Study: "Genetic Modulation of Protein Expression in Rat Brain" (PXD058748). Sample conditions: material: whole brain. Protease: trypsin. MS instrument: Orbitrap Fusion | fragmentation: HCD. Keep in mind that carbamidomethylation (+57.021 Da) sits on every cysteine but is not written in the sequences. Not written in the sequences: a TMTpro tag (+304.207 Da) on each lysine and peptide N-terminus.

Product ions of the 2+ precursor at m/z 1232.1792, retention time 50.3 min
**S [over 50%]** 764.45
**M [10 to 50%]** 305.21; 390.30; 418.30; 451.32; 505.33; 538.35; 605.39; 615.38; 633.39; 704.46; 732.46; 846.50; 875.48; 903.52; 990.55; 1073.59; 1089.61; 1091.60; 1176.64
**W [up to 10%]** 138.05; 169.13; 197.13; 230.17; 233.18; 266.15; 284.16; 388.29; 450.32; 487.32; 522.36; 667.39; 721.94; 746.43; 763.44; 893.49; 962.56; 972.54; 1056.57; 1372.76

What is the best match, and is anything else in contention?
LSQVNGSTPVSPVEPESK [confident]

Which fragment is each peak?
169.13 internal PV-CO, 197.13 internal PV, 266.15 internal PVS-H2O, 284.16 internal PVS, 305.21 tag ion, 390.30 a1, 418.30 b1, 451.32 y1, 487.32 b2-H2O, 505.33 b2, 538.35 y2, 605.39 a3, 615.38 b3-H2O, 633.39 b3, 667.39 y3, 704.46 a4, 732.46 b4, 746.43 y4-H2O, 764.45 y4, 846.50 b5, 875.48 y5-H2O, 893.49 y5, 903.52 b6, 962.56 a7, 972.54 b7-H2O, 990.55 b7, 1073.59 b8-H2O, 1089.61 y7, 1091.60 b8, 1176.64 y8, 1372.76 y10

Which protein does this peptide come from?
Myb-binding protein 1A (Mybbp1a, O35821), residues 1273 to 1290.

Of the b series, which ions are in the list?
b1, b2, b3, b4, b5, b6, b7 and b8.

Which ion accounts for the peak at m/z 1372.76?
Assignment for m/z 1372.76: y10, i.e. the last 10 residues (PVSPVEPESK), charge 1+.

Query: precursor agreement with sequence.
Error -3.1 ppm vs. calculated m/z 1232.1830.